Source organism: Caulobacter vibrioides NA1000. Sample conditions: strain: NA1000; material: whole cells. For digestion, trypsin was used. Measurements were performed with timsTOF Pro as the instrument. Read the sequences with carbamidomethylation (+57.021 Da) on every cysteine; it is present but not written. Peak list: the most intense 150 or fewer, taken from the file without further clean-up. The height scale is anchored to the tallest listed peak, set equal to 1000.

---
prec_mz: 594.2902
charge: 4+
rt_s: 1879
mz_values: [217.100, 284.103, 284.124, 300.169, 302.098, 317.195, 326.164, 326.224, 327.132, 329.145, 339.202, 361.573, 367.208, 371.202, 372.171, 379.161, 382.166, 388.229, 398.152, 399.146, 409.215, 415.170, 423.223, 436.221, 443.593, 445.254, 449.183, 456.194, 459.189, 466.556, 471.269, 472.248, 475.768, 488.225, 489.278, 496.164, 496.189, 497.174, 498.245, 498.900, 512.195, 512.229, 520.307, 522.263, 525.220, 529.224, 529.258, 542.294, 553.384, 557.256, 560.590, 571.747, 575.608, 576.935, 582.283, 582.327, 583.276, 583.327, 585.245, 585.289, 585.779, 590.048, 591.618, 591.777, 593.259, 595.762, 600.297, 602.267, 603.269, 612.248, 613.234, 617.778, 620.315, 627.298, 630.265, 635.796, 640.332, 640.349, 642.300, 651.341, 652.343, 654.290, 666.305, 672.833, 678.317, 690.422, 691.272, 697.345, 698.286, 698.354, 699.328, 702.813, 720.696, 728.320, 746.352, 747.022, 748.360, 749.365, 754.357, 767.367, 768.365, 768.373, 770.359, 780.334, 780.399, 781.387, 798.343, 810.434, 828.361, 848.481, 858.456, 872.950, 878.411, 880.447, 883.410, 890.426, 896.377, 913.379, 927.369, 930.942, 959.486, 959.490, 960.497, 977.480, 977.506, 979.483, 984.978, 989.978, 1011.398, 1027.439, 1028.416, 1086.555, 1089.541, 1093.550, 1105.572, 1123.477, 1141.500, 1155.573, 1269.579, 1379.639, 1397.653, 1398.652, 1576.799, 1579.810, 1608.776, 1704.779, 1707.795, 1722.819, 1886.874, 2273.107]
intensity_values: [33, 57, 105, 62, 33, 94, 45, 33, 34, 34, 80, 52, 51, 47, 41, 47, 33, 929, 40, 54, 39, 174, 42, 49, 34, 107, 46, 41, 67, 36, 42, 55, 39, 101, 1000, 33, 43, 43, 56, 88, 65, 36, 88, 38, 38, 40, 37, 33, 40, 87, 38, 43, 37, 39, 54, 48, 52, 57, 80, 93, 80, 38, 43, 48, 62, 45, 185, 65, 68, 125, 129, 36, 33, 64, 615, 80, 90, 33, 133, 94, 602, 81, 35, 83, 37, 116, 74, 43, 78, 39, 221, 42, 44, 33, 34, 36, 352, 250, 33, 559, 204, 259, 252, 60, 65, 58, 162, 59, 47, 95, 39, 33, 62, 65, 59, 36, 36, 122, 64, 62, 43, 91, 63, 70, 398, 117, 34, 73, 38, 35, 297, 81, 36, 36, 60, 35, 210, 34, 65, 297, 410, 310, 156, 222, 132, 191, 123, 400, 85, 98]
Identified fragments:
y(3)+ +AAR	317.195
y(4)+ +A	388.229
y(5)+ +T	489.278
y(6)+ +Y	652.343
y(7)+ +D	767.367
y(8)+ +I	880.447
y(9)+ +P	977.506
y(10)+ +Q	1105.572
y(14)+	1576.799
y(16)++ +PA	872.950
y(17)+++ +N	620.315
y(20)+ +NYH	2273.107
b(3)+ +TNY	379.161
b(5)+ +HN	630.265
b(7)+ +PA	798.343
b(8)+ +D	913.379
b(9)+ +D	1028.416
b(10)+ +L	1141.500
b(11)+ +K	1269.579
b(12)+ +Q	1397.653
b(12)++	699.328
b(12)+++	466.556
b(13)+++ +P	498.900
b(15)+ +ID	1722.819
y(3)-NH3+	300.169
y(4)-NH3+	371.202
y(5)-H2O+	471.269
y(5)-NH3+	472.248
y(9)-H2O+	959.490
y(14)-NH3++	780.399
y(18)-NH3++	989.978
b(5)-H2O+	612.248
b(5)-NH3+	613.234
b(7)-H2O+	780.334
b(9)-NH3+	1011.398
b(10)-H2O+	1123.477
b(12)-H2O+	1379.639
b(15)-H2O+	1704.779
b(17)-H2O++	984.978
a(5)+	602.267
a(7)+	770.359
internal-PAD	284.124
internal-ADD	302.098
internal-QPI	339.202
internal-NYH	415.170
internal-YHNP	512.229
internal-PADDLK	640.332
y(7)+ M+1	768.365
y(7)+ M+1	768.373
y(9)-H2O+ M+1	960.497
b(12)+ M+1	1398.652
ID: TNYHNPADDLKQPIDYTAAAR
Confidence: 99%
PTMs: none | Elemental formula: C103H156N30O35 | Theoretical neutral mass: 2373.1349 Da | Precursor error: -1.4 ppm | Matched intensity: 61% | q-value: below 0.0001 | From protein: Aminopeptidase (CCNA_02933, A0A0H3CBT6)